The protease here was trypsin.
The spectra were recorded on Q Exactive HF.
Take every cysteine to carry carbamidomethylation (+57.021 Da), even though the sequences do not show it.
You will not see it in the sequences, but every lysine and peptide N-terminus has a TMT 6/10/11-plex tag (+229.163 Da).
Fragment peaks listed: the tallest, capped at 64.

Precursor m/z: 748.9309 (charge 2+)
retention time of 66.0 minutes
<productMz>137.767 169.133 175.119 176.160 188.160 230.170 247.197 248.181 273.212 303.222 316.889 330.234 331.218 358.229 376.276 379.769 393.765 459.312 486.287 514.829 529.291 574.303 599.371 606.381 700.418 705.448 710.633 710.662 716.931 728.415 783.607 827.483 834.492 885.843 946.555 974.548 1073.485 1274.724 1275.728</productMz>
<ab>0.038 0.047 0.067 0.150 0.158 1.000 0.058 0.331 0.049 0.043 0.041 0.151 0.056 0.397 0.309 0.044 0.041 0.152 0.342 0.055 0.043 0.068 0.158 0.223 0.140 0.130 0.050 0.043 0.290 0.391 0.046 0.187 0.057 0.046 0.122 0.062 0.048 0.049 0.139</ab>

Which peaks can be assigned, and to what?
{"cleaved tag": 230.170, "a1": 330.234, "b1": 358.229, "y1": 376.276, "y2-CH4SO": 459.312, "b2": 486.287, "b3": 599.371, "y3-CH4SO": 606.381, "a4": 700.418, "y4-CH4SO": 705.448, "prec-CH4SO^2+": 716.931, "b4": 728.415, "b5": 827.483, "y5-CH4SO": 834.492, "a6": 946.555, "b6": 974.548}

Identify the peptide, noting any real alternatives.
QQLEVFM[Oxidation]K
Chance of being right: 99%

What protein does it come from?
Betaine--homocysteine S-methyltransferase 1 (Bhmt, O35490), residues 143 to 150; the same sequence is also encoded elsewhere (other genes: 1).